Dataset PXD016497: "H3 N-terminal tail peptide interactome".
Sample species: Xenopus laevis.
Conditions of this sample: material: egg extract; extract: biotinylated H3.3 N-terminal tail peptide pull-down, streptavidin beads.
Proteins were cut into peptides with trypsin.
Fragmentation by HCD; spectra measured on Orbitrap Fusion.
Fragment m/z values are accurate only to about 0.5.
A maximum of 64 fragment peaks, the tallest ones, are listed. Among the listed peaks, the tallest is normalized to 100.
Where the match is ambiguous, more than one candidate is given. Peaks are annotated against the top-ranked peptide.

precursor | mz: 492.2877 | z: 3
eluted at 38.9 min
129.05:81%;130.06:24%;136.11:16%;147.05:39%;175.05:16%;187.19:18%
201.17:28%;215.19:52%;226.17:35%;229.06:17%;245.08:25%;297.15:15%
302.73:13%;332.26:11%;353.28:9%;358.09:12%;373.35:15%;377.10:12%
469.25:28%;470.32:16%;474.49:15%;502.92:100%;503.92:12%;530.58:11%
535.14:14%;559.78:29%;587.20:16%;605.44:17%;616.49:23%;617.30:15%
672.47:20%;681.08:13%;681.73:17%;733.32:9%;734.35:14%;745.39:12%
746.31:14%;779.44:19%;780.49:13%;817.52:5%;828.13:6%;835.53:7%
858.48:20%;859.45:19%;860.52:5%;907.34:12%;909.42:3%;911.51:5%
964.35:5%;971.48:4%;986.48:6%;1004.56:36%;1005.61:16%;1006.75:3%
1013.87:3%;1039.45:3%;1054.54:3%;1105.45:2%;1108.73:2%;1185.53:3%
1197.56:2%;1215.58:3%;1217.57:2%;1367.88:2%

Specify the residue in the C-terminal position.
Lysine, K.

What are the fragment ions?
147.05 y1 +K; 373.35 y3 +LL; 187.19 y3++; 616.49 y5 +KD; 779.44 y6 +Y; 1004.56 y8 +PK; 502.92 y8++; 559.78 y9++ +I; 681.73 y11++ +ED; 358.09 b3 +LED; 1215.58 b10; 129.05 y1-H2O; 672.47 y11-H2O++; 1197.56 b10-H2O; 215.19 a2; 136.11 immonium Y; 1005.61 y8 13C

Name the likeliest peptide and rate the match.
{"LEDIPKYKDLLK": "confident, 99%"}

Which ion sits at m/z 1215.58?
The peak at m/z 1215.58 comes from b10, that is, the first 10 residues (LEDIPKYKDL), charge 1+.